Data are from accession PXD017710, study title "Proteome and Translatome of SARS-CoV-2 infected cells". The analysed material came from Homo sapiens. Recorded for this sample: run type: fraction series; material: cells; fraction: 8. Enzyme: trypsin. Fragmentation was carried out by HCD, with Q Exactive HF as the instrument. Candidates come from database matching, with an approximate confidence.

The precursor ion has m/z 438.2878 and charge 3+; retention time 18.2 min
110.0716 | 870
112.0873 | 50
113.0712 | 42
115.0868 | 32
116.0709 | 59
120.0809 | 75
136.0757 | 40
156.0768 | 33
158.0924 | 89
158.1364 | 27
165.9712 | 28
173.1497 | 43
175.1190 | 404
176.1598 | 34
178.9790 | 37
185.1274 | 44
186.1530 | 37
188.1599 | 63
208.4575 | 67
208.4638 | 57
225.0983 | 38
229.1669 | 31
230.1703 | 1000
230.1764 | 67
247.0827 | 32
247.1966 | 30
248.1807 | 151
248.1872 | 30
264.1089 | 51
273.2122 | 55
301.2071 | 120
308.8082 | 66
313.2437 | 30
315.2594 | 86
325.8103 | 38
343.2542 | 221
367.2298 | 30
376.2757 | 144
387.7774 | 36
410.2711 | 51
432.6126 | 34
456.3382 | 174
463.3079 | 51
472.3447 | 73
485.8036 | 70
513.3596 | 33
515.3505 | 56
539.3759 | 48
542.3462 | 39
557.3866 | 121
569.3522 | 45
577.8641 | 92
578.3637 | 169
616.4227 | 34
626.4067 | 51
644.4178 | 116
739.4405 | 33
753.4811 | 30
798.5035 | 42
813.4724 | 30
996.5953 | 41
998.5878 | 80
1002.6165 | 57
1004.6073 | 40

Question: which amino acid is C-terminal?
Arginine, R.

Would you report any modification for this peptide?
Yes, the peptide carries a TMT 6/10/11-plex tag on the N-terminus and a TMT 6/10/11-plex tag on K6.

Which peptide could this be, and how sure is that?
[+229.1629]-LLTSHK[+229.1629]R - 98%

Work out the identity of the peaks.
110.0716 [immonium H] | 112.0873 [immonium R-NH3] | 158.0924 [y1-NH3] | 175.1190 [y1] | 230.1703 [tag ion] | 315.2594 [a1] | 343.2542 [b1] | 432.6126 [p-NH3 3+] | 456.3382 [b2] | 485.8036 [y6 2+] | 515.3505 [y2-NH3] | 539.3759 [b3-H2O] | 557.3866 [b3] | 616.4227 [a4] | 626.4067 [b4-H2O] | 644.4178 [b4] | 739.4405 [y4-NH3]

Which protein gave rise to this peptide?
H/ACA ribonucleoprotein complex subunit DKC1 (DKC1, O60832), residues 292 to 298.